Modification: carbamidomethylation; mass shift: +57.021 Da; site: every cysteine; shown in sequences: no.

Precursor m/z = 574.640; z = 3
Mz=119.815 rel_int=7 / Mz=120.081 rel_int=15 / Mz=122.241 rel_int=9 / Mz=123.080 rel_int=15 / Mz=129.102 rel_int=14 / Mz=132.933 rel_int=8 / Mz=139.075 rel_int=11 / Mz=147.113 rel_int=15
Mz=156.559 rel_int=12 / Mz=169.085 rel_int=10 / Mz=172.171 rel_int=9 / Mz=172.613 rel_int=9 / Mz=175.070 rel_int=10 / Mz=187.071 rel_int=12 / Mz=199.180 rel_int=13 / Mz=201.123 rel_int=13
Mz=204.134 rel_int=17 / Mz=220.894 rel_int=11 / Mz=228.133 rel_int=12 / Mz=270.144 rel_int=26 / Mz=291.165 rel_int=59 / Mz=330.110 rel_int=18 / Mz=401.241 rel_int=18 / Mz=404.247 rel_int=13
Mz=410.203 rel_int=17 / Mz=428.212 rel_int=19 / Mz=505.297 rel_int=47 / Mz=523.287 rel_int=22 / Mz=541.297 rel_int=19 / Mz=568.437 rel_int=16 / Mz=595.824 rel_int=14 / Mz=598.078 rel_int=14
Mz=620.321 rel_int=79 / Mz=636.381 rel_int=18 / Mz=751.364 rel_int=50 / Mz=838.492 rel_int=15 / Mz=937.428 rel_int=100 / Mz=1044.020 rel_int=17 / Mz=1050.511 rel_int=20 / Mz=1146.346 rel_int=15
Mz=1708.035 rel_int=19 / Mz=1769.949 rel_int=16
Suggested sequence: SSLLSAILGEMDTISGK
ID confidence: almost certain, 99%
Calculated mass: 1720.8917 Da | Matched intensity: 59% | Neutral mass: 1720.898 Da | Order taken from the database: S5-I7, G9-E10
What each peak is:
Mz=119.815 rel_int=7 annotation=? / Mz=120.081 rel_int=15 annotation=? / Mz=122.241 rel_int=9 annotation=? / Mz=123.080 rel_int=15 annotation=? / Mz=129.102 rel_int=14 annotation=y1-H2O / Mz=132.933 rel_int=8 annotation=? / Mz=139.075 rel_int=11 annotation=? / Mz=147.113 rel_int=15 annotation=y1
Mz=156.559 rel_int=12 annotation=? / Mz=169.085 rel_int=10 annotation=? / Mz=172.171 rel_int=9 annotation=? / Mz=172.613 rel_int=9 annotation=? / Mz=175.070 rel_int=10 annotation=b2 / Mz=187.071 rel_int=12 annotation=internal-GE / Mz=199.180 rel_int=13 annotation=? / Mz=201.123 rel_int=13 annotation=internal-SL
Mz=204.134 rel_int=17 annotation=y2 / Mz=220.894 rel_int=11 annotation=? / Mz=228.133 rel_int=12 annotation=? / Mz=270.144 rel_int=26 annotation=b3-H2O / Mz=291.165 rel_int=59 annotation=y3 / Mz=330.110 rel_int=18 annotation=? / Mz=401.241 rel_int=18 annotation=b4 / Mz=404.247 rel_int=13 annotation=y4
Mz=410.203 rel_int=17 annotation=? / Mz=428.212 rel_int=19 annotation=? / Mz=505.297 rel_int=47 annotation=y5 / Mz=523.287 rel_int=22 annotation=? / Mz=541.297 rel_int=19 annotation=b6-H2O / Mz=568.437 rel_int=16 annotation=? / Mz=595.824 rel_int=14 annotation=? / Mz=598.078 rel_int=14 annotation=?
Mz=620.321 rel_int=79 annotation=y6 / Mz=636.381 rel_int=18 annotation=? / Mz=751.364 rel_int=50 annotation=y7 / Mz=838.492 rel_int=15 annotation=? / Mz=937.428 rel_int=100 annotation=y9 / Mz=1044.020 rel_int=17 annotation=? / Mz=1050.511 rel_int=20 annotation=y10 / Mz=1146.346 rel_int=15 annotation=?
Mz=1708.035 rel_int=19 annotation=? / Mz=1769.949 rel_int=16 annotation=?

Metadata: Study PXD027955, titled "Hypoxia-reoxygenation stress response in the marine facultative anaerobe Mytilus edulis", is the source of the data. Derived from Mytilus edulis. Sample details: material: digestive gland mitochondria; extract: phosphoprotein enrichment; treatment: hypoxia-reoxygenation (10 min anoxia, 15 min reoxygenation). Proteins were subjected to digestion with trypsin. Acquisition was done on Q Exactive.